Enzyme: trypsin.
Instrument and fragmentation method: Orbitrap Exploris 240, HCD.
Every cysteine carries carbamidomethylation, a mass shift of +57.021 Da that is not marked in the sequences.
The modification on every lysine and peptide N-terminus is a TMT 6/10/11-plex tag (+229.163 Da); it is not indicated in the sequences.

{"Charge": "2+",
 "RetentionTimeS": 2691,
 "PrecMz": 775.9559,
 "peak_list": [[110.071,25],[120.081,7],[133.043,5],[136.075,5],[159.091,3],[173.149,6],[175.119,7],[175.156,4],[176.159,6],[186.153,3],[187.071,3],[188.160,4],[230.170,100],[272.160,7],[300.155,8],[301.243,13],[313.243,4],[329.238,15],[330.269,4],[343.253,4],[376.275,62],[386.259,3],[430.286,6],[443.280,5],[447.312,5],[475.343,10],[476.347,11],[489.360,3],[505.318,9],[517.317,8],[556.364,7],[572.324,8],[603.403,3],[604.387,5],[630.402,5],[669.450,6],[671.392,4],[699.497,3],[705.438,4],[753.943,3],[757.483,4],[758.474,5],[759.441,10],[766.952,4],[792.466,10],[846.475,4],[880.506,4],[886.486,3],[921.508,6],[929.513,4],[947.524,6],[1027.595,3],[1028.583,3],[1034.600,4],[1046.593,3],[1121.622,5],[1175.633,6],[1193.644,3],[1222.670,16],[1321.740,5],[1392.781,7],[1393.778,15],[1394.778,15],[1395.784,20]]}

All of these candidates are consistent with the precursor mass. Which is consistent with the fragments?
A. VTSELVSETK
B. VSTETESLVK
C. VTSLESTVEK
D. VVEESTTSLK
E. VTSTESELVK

Choose C, VTSLESTVEK.

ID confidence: 99%
Ions assigned:
230.170,whole tag
301.243,a1
329.238,b1
376.275,y1
430.286,b2
505.318,y2
517.317,b3
604.387,y3
630.402,b4
705.438,y4
759.441,b5
766.952,precursor-H2O++
792.466,y5
846.475,b6
921.508,y6
929.513,b7-H2O
947.524,b7
1028.583,b8-H2O
1034.600,y7
1046.593,b8
1121.622,y8
1175.633,b9
1222.670,y9